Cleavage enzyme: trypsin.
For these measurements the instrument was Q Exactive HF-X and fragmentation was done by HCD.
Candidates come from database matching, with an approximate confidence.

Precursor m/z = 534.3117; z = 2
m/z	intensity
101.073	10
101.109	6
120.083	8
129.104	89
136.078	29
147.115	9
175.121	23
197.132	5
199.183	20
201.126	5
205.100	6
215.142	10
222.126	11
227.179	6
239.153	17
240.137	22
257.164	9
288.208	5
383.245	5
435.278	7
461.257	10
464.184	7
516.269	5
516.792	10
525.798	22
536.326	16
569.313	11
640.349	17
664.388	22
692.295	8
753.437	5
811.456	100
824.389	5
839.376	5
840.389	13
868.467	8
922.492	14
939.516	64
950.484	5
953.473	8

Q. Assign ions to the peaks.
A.
Imm-Q	101.073
a1	101.109
Imm-F	120.083
y1	175.121
b2-H2O	239.153
b2-NH3	240.137
b2	257.164
y2	288.208
y3	435.278
y7-H2O 2+	461.257
precursor-NH3 2+	525.798
y4	536.326
y5	664.388
y6	811.456
y7-NH3	922.492
y7	939.516

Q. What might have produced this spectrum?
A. {"KQFQTFLR": "99%"}

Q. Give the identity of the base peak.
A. The ion y6 gives the peak at m/z 811.456; it corresponds to the last 6 residues (FQTFLR), charge 1+.

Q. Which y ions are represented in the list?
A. y1, y2, y3, y4, y5, y6 and y7.

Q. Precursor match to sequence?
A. theoretical_mz=534.3035; error=+15.4 ppm.

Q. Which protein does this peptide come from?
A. Histidinol-phosphate aminotransferase (hisC, A0AB35FY59, Leuconostoc gelidum), residues 283 to 290; the same sequence is also encoded elsewhere (other genes: 1).